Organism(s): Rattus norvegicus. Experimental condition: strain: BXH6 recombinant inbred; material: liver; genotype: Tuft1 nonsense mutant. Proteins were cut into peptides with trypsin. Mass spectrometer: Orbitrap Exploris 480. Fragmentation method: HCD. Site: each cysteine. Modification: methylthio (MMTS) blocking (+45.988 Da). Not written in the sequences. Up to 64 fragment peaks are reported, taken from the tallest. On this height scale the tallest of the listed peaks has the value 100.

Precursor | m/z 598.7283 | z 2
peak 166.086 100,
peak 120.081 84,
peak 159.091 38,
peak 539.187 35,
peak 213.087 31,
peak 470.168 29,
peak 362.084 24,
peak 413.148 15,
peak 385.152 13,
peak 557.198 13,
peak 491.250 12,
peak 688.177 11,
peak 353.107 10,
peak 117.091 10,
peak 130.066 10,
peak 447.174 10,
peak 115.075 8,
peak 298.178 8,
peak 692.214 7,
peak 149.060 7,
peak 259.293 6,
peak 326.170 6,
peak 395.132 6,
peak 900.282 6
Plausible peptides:
* [Gln->pyro-Glu]-QDWGSCPDIF, high
Modified residues: cyclisation to pyroglutamate on the N-terminus; Formula: C53H69N11O17S2; Calculated mass: 1195.4314 Da; Mass error: +8.9 ppm; Share of listed intensity explained: 82%; Backbone bonds with an ion: 5 of 9; Protein: Oxysterol-binding protein (Osbp, D4A9D8); Protein positions: 796-805; Measured neutral mass: 1195.442 Da
Annotated peaks: {"120.081": "imm. F", "159.091": "imm. W", "166.086": "y1", "213.087": "PD internal", "326.170": "PDI internal", "362.084": "CPD internal", "385.152": "a3", "395.132": "b3-H2O", "413.148": "b3", "470.168": "b4", "491.250": "y4", "539.187": "b5-H2O", "557.198": "b5"}